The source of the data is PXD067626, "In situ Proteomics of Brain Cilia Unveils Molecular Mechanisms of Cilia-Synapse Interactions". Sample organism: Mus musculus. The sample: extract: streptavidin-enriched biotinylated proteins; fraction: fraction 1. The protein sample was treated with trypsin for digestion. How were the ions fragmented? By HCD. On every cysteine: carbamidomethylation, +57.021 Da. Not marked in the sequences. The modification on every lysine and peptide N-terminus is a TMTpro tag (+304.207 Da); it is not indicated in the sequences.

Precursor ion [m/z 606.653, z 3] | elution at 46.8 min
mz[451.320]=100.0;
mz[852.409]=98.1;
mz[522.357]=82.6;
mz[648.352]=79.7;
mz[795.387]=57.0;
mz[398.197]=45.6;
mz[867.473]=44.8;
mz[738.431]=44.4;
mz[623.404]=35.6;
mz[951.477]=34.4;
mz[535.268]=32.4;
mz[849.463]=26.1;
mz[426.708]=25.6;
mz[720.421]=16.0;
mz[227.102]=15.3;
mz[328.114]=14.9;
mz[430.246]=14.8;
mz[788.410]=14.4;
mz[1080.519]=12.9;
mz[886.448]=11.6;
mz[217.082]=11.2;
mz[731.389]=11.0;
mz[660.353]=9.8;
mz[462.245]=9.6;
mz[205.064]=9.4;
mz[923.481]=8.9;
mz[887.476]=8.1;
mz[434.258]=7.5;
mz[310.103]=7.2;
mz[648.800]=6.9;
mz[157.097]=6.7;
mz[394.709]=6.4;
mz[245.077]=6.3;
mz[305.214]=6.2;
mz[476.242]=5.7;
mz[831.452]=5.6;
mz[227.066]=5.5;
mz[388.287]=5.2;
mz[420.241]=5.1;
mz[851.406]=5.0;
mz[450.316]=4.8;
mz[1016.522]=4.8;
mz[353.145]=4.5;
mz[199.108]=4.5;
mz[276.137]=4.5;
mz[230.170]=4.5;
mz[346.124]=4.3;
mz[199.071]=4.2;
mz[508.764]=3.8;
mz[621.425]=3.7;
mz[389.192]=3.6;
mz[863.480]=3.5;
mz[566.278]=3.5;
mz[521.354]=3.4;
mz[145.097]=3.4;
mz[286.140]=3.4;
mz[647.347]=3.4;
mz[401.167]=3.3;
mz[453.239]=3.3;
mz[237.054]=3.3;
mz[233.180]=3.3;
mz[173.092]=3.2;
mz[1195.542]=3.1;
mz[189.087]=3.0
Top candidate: DDLM[Oxidation]GVEDTAK (almost certain)
PTMs: oxidation on M4; Monoisotopic mass: 1816.9374 Da; Intensity explained: 77%; Bonds covered: 10 of 10; Protein: Vacuolar protein sorting-associated protein 52 homolog (Vps52, Q8C754); Location: 319-329; Stretches of unproven order: none
Peaks accounted for:
145.097 internal TA-28
157.097 internal GV
173.092 internal TA
189.087 internal DT-28
199.071 internal DT-18
205.064 internal M[Oxidation]G
217.082 internal DT
227.066 internal ED-18
245.077 internal ED
286.140 internal GVE
305.214 whole tag
328.114 internal EDT-18
346.124 internal EDT
401.167 internal GVED
420.241 b1
451.320 y1
522.357 y2
535.268 b2
623.404 y3
648.352 b3
720.421 y4-18
731.389 b4-64
738.431 y4
788.410 b5-64
795.387 b4
849.463 y5-18
852.409 b5
867.473 y5
887.476 b6-64
923.481 a6
951.477 b6
1016.522 b7-64
1080.519 b7
1195.542 b8